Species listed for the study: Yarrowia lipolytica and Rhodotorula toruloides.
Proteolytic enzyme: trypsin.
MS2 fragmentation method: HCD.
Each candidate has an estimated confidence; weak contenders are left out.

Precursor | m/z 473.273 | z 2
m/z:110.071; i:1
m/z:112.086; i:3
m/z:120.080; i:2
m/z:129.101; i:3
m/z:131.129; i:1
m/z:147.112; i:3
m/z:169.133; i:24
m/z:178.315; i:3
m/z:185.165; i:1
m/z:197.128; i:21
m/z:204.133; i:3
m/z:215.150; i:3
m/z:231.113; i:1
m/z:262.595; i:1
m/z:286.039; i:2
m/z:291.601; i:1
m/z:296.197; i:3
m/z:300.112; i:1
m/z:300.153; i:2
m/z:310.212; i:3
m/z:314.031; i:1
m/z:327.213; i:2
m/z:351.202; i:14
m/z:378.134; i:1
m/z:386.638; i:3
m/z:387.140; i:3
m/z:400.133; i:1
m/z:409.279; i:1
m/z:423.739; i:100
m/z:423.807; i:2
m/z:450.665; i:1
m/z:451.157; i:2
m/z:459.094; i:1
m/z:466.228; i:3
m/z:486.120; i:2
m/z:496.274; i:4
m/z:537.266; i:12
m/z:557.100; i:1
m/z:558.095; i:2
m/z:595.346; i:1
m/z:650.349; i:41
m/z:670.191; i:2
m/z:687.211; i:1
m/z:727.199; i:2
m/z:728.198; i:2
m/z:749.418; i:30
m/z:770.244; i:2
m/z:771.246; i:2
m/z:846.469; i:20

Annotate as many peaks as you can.
147.11 (y1) | 204.13 (y2) | 351.20 (y3) | 466.23 (y4) | 537.27 (y5) | 650.35 (y6) | 749.42 (y7) | 846.47 (y8) | 423.74 (y8^2) | 197.13 (b2) | 296.20 (b3) | 409.28 (b4) | 595.35 (b6) | 129.10 (y1-18) | 169.13 (a2) | 300.15 (LAD internal) | 310.21 (PVL internal) | 496.27 (PVLAD internal) | 120.08 (imm. F)

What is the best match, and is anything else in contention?
VPVLADFGK
P(correct): 99%
Alternatives: n/a

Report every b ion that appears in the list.
b2, b3, b4 and b6.

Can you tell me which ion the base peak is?
m/z 423.739 is assigned as y8^2, that is, the last 8 residues (PVLADFGK), charge 2+.

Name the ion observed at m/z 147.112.
The peak at m/z 147.112 is assigned to y1, which represents the last residue (K), charge 1+.

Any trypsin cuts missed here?
No, none.